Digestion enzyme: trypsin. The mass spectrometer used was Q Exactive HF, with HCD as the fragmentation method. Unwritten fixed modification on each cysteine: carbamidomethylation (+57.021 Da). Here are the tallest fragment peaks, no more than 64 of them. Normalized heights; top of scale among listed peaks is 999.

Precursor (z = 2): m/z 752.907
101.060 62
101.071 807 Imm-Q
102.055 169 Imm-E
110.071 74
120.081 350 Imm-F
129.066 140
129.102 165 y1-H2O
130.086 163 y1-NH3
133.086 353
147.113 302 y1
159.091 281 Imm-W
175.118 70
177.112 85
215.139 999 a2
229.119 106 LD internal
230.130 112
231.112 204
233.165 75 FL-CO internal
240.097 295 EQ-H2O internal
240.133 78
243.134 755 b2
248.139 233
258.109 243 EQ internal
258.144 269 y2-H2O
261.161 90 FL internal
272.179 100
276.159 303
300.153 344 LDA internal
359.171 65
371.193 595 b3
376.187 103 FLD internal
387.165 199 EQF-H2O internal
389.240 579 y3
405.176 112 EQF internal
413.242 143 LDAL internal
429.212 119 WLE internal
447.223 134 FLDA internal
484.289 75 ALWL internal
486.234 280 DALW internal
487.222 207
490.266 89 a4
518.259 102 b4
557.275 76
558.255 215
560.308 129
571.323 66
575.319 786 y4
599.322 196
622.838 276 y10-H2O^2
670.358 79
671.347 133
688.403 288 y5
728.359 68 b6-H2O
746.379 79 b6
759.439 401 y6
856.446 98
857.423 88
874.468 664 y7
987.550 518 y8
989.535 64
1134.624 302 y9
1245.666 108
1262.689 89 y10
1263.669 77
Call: IEQFLDALWLEK
Confidence: 0.99
Not ruled out: none found
Modified residues: none | Bond coverage: 9 of 11 | Neutral mass: 1503.799 Da